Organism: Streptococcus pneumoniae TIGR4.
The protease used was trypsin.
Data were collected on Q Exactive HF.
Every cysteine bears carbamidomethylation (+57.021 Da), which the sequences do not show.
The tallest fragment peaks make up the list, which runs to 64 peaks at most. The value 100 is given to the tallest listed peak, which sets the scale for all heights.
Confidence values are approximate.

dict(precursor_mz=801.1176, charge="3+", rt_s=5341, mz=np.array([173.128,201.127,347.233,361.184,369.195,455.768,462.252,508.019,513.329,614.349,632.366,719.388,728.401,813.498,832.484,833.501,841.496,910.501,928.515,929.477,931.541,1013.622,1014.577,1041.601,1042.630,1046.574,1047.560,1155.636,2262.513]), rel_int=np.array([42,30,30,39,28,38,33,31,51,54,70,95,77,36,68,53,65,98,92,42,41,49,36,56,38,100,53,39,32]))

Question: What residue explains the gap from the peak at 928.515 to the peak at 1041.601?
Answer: Between the peaks lies a gap of 113.086, matching leucine or isoleucine (L/I), for which the residue mass is 113.084.

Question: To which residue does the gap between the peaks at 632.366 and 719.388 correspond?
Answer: Observed difference: 87.022. Matching residue: serine (S). Residue mass: 87.032.

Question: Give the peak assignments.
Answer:
  347.233 y3 +TVK
  462.252 y4 +D
  632.366 y6 +GL
  719.388 y7 +S
  832.484 y8 +L
  931.541 y9 +V
  1046.574 y10 +D
  728.401 b7
  841.496 b8 +L
  928.515 b9 +S
  1041.601 b10 +L
  1155.636 b11 +N
  614.349 y6-H2O
  910.501 b9-H2O
  455.768 b9-H2O++

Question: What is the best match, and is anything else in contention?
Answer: RVSGITNLSLNSIDVLSGLDTVK
Reliability: confident, 99%

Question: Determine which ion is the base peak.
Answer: The peak at m/z 1046.574 is y10: the last 10 residues (DVLSGLDTVK), charge 1+.